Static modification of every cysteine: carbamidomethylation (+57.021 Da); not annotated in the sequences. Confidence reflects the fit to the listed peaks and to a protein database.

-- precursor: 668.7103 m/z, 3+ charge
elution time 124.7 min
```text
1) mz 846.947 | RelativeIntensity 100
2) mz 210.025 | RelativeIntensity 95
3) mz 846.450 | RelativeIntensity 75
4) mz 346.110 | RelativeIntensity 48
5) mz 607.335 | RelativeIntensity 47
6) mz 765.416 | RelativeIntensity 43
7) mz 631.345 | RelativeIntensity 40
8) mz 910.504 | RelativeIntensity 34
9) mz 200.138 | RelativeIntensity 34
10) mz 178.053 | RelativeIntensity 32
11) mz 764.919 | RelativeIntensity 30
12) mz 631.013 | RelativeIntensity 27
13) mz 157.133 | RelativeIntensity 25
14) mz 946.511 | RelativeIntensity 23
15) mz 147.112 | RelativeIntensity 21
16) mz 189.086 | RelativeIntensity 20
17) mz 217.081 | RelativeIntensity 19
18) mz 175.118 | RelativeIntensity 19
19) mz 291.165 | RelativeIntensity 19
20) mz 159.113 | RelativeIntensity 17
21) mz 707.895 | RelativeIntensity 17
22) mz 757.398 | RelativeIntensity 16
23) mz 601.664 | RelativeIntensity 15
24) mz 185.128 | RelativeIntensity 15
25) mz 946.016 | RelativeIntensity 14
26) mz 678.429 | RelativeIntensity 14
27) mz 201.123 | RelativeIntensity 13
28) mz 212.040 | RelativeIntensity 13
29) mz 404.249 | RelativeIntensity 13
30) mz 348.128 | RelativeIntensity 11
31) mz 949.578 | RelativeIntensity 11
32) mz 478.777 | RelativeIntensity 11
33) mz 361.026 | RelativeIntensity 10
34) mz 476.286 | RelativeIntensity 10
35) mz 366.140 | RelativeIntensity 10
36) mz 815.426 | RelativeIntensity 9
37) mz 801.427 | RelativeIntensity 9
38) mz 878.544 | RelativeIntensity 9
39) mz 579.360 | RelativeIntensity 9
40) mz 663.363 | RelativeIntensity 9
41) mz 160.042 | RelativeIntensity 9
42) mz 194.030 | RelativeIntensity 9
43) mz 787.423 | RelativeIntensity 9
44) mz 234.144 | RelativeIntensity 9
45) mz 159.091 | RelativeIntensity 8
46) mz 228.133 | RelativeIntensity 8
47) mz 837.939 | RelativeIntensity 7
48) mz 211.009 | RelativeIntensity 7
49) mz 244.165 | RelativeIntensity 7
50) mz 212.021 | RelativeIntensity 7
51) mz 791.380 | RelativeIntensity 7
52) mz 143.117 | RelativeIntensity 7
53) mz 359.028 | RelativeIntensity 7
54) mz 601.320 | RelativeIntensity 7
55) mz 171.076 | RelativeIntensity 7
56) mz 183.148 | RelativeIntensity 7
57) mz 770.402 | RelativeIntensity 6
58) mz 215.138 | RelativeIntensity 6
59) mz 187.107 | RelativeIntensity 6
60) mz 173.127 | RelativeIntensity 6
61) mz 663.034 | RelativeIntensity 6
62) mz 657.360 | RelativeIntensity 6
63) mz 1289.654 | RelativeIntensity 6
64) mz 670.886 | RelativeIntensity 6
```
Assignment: LAKYNQLLRIEEELGSK - 50%; else LAKYNQILRIEEELGSK - 50%
I/L variants: identical fragment masses.
Precursor neutral mass: 2003.109 Da
Fragment ions (first sequence): 846.95 y14++ isotope, 846.45 y14++, 607.34 y15+++, 765.42 y13++ isotope, 631.35 y16+++ isotope, 910.50 y15++, 764.92 y13++, 631.01 y16+++, 157.13 a2, 946.51 y16++ isotope, 147.11 y1, 291.17 y3, 707.90 y12++, 185.13 b2, 946.02 y16++, 404.25 y4, 476.29 b4, 663.36 precursor-NH3+++ isotope, 234.14 y2, 837.94 y14-NH3++, 791.38 y7, 663.03 precursor-NH3+++

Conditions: Organisms in this study: Homo sapiens and Mus musculus. Enzyme used for proteolysis: trypsin. Instrument = Q Exactive.